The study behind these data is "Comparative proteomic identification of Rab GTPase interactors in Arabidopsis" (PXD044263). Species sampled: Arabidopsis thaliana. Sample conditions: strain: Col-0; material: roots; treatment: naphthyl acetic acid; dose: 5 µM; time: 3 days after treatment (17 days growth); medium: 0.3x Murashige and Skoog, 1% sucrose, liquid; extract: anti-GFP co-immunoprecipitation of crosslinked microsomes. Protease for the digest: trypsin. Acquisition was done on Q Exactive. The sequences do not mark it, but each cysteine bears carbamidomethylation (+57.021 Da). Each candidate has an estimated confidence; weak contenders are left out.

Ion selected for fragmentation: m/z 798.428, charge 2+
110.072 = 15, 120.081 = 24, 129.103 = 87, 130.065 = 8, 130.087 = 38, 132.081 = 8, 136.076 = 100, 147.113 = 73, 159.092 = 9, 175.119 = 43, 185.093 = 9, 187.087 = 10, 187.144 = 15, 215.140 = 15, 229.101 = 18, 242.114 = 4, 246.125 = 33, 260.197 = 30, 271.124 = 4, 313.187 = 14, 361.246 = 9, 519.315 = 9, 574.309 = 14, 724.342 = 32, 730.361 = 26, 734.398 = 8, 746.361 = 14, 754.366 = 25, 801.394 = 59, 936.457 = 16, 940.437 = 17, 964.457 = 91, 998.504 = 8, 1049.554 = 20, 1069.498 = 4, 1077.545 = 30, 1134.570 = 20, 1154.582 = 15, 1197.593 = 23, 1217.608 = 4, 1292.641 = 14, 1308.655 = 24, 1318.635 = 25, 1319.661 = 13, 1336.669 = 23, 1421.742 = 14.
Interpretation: MREIAEAYLGTTIK
ID confidence: 99%
Formula: C70H118N18O22S | Calculated mass: 1594.8389 Da | Explained intensity: 61% | Bond coverage: 8 of 13 | From protein: Heat shock 70 kDa protein 3 (HSP70-3, O65719) | Protein's organism: Arabidopsis thaliana | Precursor neutral mass: 1594.841 Da | Stretches of unproven order: M1-E6
Fragment ions:
129.103 → y1-H2O
130.087 → y1-NH3
136.076 → Y immonium
147.113 → y1
187.144 → internal TI-CO
215.140 → internal TI
260.197 → y2
271.124 → b2-NH3
361.246 → y3
519.315 → y5
730.361 → b6
801.394 → b7
964.457 → b8
1049.554 → y10-NH3
1077.545 → b9
1134.570 → b10
1217.608 → b11-H2O
1318.635 → b12-H2O
1336.669 → b12